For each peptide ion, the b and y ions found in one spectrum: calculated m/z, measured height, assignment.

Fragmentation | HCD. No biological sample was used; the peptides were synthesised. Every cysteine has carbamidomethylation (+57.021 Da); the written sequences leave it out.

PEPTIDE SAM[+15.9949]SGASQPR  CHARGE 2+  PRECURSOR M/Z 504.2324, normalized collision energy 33
159.08 19 b2
175.12 17 y1
272.17 26 y2
306.11 14 b3
400.23 5 y3
425.20 17 y8^2
487.26 28 y4
558.30 20 y5
615.32 53 y6
702.35 100 y7
849.39 11 y8

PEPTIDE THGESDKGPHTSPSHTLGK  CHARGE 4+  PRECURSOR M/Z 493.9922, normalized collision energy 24
239.11 36 b2
278.17 9 y5^2
406.88 18 y12^3
418.27 9 y4
449.58 73 y13^3
519.23 9 b15^3
552.92 9 b16^3
578.95 100 y17^3
609.62 18 b18^3
627.24 36 b6
739.41 9 y7

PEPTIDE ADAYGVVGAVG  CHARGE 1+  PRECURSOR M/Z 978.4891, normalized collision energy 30
175.11 8 y2
187.07 4 b2
246.14 3 y3
258.11 29 b3
402.23 16 y5
421.17 14 b4
478.19 51 b5
577.26 100 b6
676.33 24 b7
733.35 31 b8
804.39 33 b9

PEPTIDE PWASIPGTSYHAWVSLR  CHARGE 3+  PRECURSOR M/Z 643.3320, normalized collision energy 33
175.12 7 y1
284.14 31 b2
288.20 1 y2
355.18 12 b3
375.24 7 y3
434.74 6 y7^2
442.21 9 b4
474.30 6 y4
516.27 2 y8^2
555.29 2 b5
559.79 3 y9^2
599.29 2 b11^2
610.31 5 y10^2
638.83 6 y11^2
660.38 16 y5
687.35 100 y12^2
731.42 22 y6
743.89 4 y13^2
787.41 2 y14^2
822.93 4 y15^2
868.48 18 y7
1031.54 6 y8
1118.57 6 y9
1219.62 2 y10
1276.64 5 y11
1373.70 24 y12

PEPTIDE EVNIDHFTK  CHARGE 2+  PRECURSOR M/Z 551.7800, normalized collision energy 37
147.11 66 y1
229.12 53 b2
248.16 63 y2
266.65 5 y4^2
343.16 40 b3
380.70 12 y6^2
395.23 99 y3
437.72 15 y7^2
456.25 1 b4
487.26 5 y8^2
532.29 100 y4
571.27 2 b5
647.31 97 y5
708.33 6 b6
760.40 37 y6
855.40 2 b7
874.44 69 y7
956.45 2 b8
973.51 3 y8

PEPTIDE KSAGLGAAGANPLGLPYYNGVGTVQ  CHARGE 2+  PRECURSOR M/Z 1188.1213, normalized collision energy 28
147.08 28 y1
246.14 24 y2
287.17 4 b3
404.21 13 y4
457.28 7 b5
503.28 4 y5
560.30 14 y6
583.32 3 b14^2
585.34 9 b7
656.37 13 b8
674.35 12 y7
713.39 4 b9
784.43 19 b10
837.41 7 y8
898.47 55 b11
936.98 16 b20^2
986.52 7 b21^2
995.53 4 b12
1097.53 68 y10
1108.61 28 b13
1165.63 17 b14
1210.61 6 y11
1278.72 100 b15
1477.77 4 y14
1538.83 6 b17

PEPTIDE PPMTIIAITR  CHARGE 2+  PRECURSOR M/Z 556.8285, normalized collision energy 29
175.12 18 y1
195.11 14 b2
276.17 2 y2
326.15 7 b3
389.25 6 y3
427.20 3 b4
460.29 26 y4
508.30 100 y9^2
540.29 6 b5
573.37 45 y5
653.37 3 b6
686.46 27 y6
724.41 3 b7
787.50 75 y7
837.49 3 b8
918.54 49 y8
1015.60 95 y9

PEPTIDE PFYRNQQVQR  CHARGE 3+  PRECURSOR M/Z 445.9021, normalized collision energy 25
175.12 2 y1
245.13 6 b2
303.18 3 y2
402.25 5 y3
403.70 2 b6^2
464.76 4 y7^2
467.73 3 b7^2
530.30 3 y4
546.29 76 y8^2
619.82 100 y9^2